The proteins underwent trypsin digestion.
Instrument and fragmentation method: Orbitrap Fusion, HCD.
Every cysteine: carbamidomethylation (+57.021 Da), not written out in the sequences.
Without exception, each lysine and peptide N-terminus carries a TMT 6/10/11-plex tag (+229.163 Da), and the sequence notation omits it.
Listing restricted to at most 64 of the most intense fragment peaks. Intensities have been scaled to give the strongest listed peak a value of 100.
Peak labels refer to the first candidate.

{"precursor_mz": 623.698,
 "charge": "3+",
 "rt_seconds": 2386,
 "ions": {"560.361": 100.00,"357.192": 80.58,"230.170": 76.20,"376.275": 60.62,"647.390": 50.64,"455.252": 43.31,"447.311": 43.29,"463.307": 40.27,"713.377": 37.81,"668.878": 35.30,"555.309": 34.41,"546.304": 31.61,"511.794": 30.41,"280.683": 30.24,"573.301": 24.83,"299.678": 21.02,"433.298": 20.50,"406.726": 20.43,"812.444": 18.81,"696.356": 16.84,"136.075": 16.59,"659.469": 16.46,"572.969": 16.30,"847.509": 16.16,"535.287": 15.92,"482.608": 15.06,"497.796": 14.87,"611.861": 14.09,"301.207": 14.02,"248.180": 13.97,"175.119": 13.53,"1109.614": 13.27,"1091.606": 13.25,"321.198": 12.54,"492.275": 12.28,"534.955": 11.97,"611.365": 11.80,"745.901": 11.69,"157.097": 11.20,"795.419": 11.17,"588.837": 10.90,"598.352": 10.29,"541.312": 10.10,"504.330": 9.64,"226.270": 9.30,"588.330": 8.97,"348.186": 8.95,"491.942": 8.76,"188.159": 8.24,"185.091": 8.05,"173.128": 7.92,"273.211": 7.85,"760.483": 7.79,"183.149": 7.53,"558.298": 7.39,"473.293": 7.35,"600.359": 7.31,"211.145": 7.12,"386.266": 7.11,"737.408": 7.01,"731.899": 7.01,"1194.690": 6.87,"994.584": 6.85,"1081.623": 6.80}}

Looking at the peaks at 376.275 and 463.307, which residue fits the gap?
The gap is 87.032, which matches serine (S), residue mass 87.032.

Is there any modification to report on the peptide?
No reportable modification.

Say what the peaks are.
y1: 376.275
y2: 463.307
y3: 560.361
y3++: 280.683
y4: 647.390
y6: 847.509
b1: 386.266
b3: 598.352
b3++: 299.678
b4: 713.377
b4++: 357.192
b5: 812.444
b5++: 406.726
b6++: 455.252
b7++: 511.794
b8: 1109.614
b8++: 555.309
b4-NH3: 696.356
b4-H2O++: 348.186
b5-NH3: 795.419
b8-H2O: 1091.606
b8-H2O++: 546.304
a8: 1081.623
internal SP-CO: 157.097
internal PL-CO: 183.149
internal SP: 185.091
internal PL: 211.145
whole tag: 230.170

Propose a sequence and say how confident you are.
1) RPDDVPLSLSPSK 99%

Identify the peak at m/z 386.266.
m/z 386.266 is due to b1, that is, the first residue (R), charge 1+.

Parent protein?
Leucine-rich repeat and WD repeat-containing protein 1 (LRWD1, Q9UFC0), residues 234 to 246.